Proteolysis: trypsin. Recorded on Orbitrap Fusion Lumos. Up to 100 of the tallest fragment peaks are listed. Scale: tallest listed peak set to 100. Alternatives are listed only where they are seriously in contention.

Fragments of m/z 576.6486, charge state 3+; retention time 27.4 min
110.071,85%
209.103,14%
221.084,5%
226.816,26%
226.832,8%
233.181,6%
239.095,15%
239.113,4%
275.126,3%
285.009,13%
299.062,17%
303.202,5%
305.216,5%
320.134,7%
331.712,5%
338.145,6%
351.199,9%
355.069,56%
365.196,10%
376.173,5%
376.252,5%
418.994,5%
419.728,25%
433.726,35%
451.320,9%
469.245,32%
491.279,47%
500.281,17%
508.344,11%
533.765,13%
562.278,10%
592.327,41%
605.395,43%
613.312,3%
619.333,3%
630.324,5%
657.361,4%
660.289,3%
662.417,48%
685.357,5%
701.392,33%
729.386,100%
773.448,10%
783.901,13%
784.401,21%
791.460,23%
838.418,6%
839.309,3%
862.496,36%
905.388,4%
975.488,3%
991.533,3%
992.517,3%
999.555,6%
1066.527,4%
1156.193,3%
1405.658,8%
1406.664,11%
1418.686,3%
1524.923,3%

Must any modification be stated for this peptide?
Yes. Mods: a TMTpro tag on the N-terminus, deamidation on Q7 and a TMTpro tag on K11.

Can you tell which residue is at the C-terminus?
The residue is lysine (K).

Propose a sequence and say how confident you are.
1. [TMTpro]-ADTHHAQ[Deamidated]GPGK[TMTpro] (confidence 99%)

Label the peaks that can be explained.
110.071 Imm-H, 209.103 int(HA), 239.113 int(TH), 275.126 int(HH), 303.202 y3++, 305.216 cleaved tag, 331.712 y4++, 338.145 int(HAQ[Deamidated]), 365.196 b4++, 376.173 int(THH), 376.252 b1, 433.726 b5++, 451.320 y1, 469.245 b6++, 491.279 b2, 500.281 y7++, 508.344 y2, 533.765 b7++, 562.278 b8++, 592.327 b3, 605.395 y3, 619.333 y9++, 662.417 y4, 701.392 a4, 729.386 b4, 791.460 y5, 862.496 y6, 999.555 y7, 1066.527 b7

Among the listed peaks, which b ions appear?
b1, b2, b3, b4, b5, b6, b7 and b8.

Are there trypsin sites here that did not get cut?
Zero missed sites.